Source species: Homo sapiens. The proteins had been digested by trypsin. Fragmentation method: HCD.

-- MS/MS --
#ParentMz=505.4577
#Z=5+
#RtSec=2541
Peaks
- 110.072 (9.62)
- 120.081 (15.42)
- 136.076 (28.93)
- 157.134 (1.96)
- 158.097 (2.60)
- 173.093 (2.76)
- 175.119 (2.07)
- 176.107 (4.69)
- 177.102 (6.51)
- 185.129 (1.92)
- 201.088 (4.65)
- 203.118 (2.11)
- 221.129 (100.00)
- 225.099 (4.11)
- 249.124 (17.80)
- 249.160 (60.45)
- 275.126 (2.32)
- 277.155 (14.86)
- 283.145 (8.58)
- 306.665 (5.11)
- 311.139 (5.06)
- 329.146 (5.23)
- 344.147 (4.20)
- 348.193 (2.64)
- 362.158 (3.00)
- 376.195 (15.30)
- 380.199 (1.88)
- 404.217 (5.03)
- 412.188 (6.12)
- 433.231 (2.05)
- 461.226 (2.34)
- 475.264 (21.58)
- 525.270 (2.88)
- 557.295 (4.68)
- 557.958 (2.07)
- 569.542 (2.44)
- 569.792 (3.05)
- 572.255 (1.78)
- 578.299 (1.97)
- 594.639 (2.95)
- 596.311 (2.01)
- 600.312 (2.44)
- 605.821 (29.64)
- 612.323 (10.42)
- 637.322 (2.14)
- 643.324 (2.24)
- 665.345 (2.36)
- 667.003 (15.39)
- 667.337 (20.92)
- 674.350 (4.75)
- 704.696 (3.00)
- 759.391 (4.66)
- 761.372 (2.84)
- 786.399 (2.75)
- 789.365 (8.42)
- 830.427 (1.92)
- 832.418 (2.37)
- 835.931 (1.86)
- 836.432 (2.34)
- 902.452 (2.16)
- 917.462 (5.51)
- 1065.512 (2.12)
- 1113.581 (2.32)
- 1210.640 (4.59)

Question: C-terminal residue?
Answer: Arginine, i.e. R.

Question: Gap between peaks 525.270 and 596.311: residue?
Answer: The gap amounts to 71.041; the matching residue is alanine (A) at residue mass 71.037.

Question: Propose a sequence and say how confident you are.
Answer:
1) TFYIAEQVSHHPPVSAFHVSNR | 99%

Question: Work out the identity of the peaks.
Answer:
110.072  imm. H
120.081  imm. F
136.076  imm. Y
157.134  IA-CO internal
173.093  AE-CO internal
175.119  y1
185.129  IA internal
201.088  AE internal
221.129  a2
225.099  SH internal
249.124  b2
249.160  YI-CO internal
275.126  HH internal
277.155  YI internal
283.145  FY-CO internal
306.665  y5(2+)
311.139  FY internal
329.146  AEQ internal
344.147  SHH-H2O internal
348.193  YIA internal
362.158  SHH internal
376.195  y3
380.199  y6(2+)
404.217  y11(3+)
412.188  b3
461.226  VSHH internal
475.264  y4
525.270  b4
557.295  y10(2+)
578.299  b5-H2O
596.311  b5
600.312  y16(3+)
605.821  y11(2+)
612.323  y5
643.324  y17(3+)
665.345  y12-H2O(2+)
667.003  y18(3+)
667.337  y18(3+) 13C
674.350  y12(2+)
704.696  y19(3+)
759.391  y6
786.399  y14(2+)
830.427  y7
835.931  y15(2+)
836.432  y15(2+) 13C
917.462  y8
1113.581  y10
1210.640  y11

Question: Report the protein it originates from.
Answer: Oxysterol-binding protein-related protein 5 (OSBPL5, Q9H0X9), residues 469 to 490.